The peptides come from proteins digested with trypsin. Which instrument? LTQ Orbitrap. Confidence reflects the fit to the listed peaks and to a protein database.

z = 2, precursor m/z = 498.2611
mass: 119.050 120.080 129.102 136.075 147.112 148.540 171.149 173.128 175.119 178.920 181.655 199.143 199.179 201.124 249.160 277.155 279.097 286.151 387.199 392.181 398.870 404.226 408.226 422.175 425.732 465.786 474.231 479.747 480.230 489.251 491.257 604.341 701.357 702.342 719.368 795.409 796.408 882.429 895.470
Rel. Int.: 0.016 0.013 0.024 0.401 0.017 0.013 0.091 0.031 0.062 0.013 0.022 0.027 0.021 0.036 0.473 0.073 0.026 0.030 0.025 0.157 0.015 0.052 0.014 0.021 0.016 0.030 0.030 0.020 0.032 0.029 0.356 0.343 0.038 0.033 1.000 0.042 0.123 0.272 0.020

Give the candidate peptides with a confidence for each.
LYDISTQR
Conf.: high, 99%
Runners-up: none in contention

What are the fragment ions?
imm Y = 136.075, int(IS-CO) = 173.128, y1 = 175.119, int(IS) = 201.124, a2 = 249.160, b2 = 277.155, int(YD) = 279.097, y2-NH3 = 286.151, y3-NH3 = 387.199, b3 = 392.181, y3 = 404.226, y4-NH3 = 474.231, precursor-H2O^2 = 489.251, y4 = 491.257, y5 = 604.341, y6-H2O = 701.357, y6-NH3 = 702.342, y6 = 719.368, y7 = 882.429

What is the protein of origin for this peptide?
Transducin/WD40 repeat-like superfamily protein (At1g29320, A0A1P8AW47), residues 242 to 249; the same sequence is also encoded elsewhere (other genes: 1).

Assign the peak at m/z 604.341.
Peak m/z 604.341 -> y5: the last 5 residues (ISTQR), charge 1+.